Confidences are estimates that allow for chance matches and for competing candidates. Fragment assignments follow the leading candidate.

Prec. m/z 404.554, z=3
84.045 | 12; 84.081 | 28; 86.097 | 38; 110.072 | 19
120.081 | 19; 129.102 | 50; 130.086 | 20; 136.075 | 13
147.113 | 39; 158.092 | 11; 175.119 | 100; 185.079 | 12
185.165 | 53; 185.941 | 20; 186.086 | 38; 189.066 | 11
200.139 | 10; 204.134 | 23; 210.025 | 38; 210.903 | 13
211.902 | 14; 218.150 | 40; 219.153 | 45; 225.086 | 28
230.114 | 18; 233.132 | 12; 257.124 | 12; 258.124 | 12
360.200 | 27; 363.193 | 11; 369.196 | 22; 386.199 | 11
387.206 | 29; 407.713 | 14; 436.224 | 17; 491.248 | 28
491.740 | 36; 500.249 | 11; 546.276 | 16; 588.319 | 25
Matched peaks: a2 (185.17), y1-H2O (129.10), y1 (147.11), imm. L/I (86.10), y10-NH3++ (491.74), y10-H2O++ (491.25), imm. K-NH3 (84.08), y6 (588.32), y1-NH3 (130.09), y9++ (436.22), y8++ (407.71), imm. E-H2O (84.05), y10++ (500.25)
Suggested sequence: VIQGPEGGGNRK (good)
Modifications: none
Molecular formula: C50H86N18O17
Calculated monoisotopic mass: 1210.6418 Da
Matched intensity: 37%
From protein: Unconventional myosin-Ia (Myo1a, O88329)
Position in protein: 1016-1027
Organism: Mus musculus
Order not fixed by the main ion series: V1-I2, P5-E6, G7-R11

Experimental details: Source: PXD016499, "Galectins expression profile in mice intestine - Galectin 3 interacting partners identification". Species of origin: Mus musculus. Experimental condition: strain: C57BL/6; material: jejunum enterocytes. For digestion, trypsin was used. Precursors were fragmented using HCD.